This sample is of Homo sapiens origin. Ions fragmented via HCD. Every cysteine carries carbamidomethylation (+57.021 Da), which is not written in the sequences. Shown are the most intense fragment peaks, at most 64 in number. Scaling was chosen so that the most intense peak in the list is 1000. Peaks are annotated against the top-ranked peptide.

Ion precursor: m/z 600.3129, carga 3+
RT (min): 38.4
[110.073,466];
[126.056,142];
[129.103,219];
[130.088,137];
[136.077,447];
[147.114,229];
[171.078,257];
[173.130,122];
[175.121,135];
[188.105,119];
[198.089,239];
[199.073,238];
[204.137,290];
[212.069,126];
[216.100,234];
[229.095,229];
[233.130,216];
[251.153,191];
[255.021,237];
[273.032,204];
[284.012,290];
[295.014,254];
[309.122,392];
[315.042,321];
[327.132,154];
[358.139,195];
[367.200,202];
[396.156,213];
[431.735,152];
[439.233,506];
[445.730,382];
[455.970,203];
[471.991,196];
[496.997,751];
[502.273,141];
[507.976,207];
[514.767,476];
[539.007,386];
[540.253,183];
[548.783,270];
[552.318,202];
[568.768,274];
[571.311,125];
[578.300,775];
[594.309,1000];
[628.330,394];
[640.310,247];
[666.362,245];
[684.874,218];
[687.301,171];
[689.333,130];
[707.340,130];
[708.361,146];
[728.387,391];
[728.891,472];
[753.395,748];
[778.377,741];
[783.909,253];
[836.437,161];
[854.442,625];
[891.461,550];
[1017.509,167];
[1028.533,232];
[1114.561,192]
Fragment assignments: 147.114 = y1 +K | 204.137 = y2 +G | 367.200 = y3 +Y | 578.300 = y5 +PN | 707.340 = y6 +E | 778.377 = y7 +A | 891.461 = y8 +I | 1028.533 = y9 +H | 514.767 = y9^2+ | 571.311 = y10^2+ +I | 628.330 = y11^2+ +N | 684.874 = y12^2+ +L | 728.387 = y13^2+ +S | 216.100 = b2 +QS | 129.103 = y1-H2O | 130.088 = y1-NH3 | 689.333 = y6-H2O | 783.909 = y14-NH3^2+ | 198.089 = b2-H2O | 199.073 = b2-NH3 | 327.132 = b3-NH3 | 640.310 = b6-H2O | 753.395 = b7-H2O | 445.730 = b8-H2O^2+ | 502.273 = b9-H2O^2+ | 708.361 = b13-NH3^2+ | 188.105 = a2 | 594.309 = parent-H2O^3+ | 251.153 = int IH | 110.073 = imm H | 136.077 = imm Y | 728.891 = y13^2+ isotope
Best match: QSQSLNIHIAEPNYGK [secure]
Theoretical neutral mass: 1797.9010 Da
Mass error: +8.8 ppm
Backbone bonds with an ion: 13 of 15
From protein: Ribonucleoside-diphosphate reductase large subunit (RRM1, P23921)
Organism: Homo sapiens
Neutral mass: 1797.917 Da
Order not shown by the fragments: Q1-S2, P12-N13
Looks chimeric with: NNESIEPYTSNIYTR (3+, m/z 600.96): 175.121 = y1 | 229.095 = b2 | 358.139 = b3 | 439.233 = y3 | 552.318 = y4 | 666.362 = y5 | 687.301 = b6 | 854.442 = y7 | 1017.509 = y8 | 1114.561 = y9